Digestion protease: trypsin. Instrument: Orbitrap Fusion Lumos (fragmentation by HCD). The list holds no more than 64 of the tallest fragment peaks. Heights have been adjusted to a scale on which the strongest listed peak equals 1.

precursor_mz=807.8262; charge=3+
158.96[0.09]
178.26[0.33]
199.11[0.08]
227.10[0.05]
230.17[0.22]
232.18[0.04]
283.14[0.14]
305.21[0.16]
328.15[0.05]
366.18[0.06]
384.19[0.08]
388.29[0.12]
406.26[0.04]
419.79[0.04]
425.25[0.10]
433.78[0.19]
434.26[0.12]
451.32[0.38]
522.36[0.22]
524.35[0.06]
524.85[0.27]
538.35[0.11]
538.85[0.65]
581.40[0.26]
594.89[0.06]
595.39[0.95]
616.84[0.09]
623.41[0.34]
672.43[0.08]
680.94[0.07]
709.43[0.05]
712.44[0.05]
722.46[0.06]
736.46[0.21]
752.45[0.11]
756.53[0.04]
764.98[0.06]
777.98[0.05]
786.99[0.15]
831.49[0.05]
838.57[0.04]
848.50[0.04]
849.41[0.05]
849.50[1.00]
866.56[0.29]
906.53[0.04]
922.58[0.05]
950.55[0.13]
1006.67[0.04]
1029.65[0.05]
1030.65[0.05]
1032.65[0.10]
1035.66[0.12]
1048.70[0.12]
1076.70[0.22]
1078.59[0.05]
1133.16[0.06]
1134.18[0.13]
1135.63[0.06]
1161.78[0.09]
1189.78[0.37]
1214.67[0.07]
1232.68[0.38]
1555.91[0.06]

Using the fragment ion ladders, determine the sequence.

The uncharged mass of the precursor at m/z 807.8262 (3+) is 2420.457 Da.

For the y series, read from the C-terminus and start from water plus a proton (19.018):
y1 451.32: +432.30 = K(+304.21)
y2 522.36: +71.04 = A
y3 623.41: +101.05 = T
y4 752.45: +129.04 = E
y5 849.50: +97.05 = P
y6 950.55: +101.05 = T
y8 1135.63: +185.08 = possibly A + N, or G + Q
y9 1232.68: +97.05 = P
y(n) 1555.91: +323.23 = a gap (residues unknown)
Last y ion to whole peptide (MH+): 865.55 = possibly E + K(+304.21), after taking off the terminal +304.21

b series, N-terminal end first, starting from the mass of a proton (1.007):
b1 434.26: +433.25 = E with the terminal +304.21
b2 866.56: +432.30 = K(+304.21)
b4 1076.70: +210.14 = possibly L/I + P
b5 1189.78: +113.08 = L/I

That gives [TMTpro]-EK[TMTpro]<gap 210.14>LP<gap 185.08>TPETAK[TMTpro]; these steps do not settle the rest. L is written for L/I.

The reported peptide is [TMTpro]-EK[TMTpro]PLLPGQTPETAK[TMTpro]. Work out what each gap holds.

The gap of 210.14 is PL, calculated 210.137.
The gap of 185.08 is GQ, calculated 185.080.
Peptide mass: 2420.446 Da (calculated).

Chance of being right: 0.99
Peaks accounted for: y_1 451.32, y_2 522.36, y_3 623.41, y_4 752.45, y_5 849.50, y_5^2+ 425.25, y_6 950.55, y_8 1135.63, y_9 1232.68, y_9^2+ 616.84, y_12 1555.91, b_1 434.26, b_2 866.56, b_2^2+ 433.78, b_4 1076.70, b_4^2+ 538.85, b_5 1189.78, b_5^2+ 595.39, b_7^2+ 672.43, b_8^2+ 736.46, b_9^2+ 786.99, y_5-H2O 831.49, y_9-H2O 1214.67, b_9-H2O^2+ 777.98, a_1 406.26, a_2 838.57, a_4 1048.70, a_5 1161.78, int(TP) 199.11, int(PE) 227.10, int(PGQ) 283.14, int(TPE) 328.15, int(PGQT) 384.19, int(K[TMTpro]PLL) 756.53, tag ion 305.21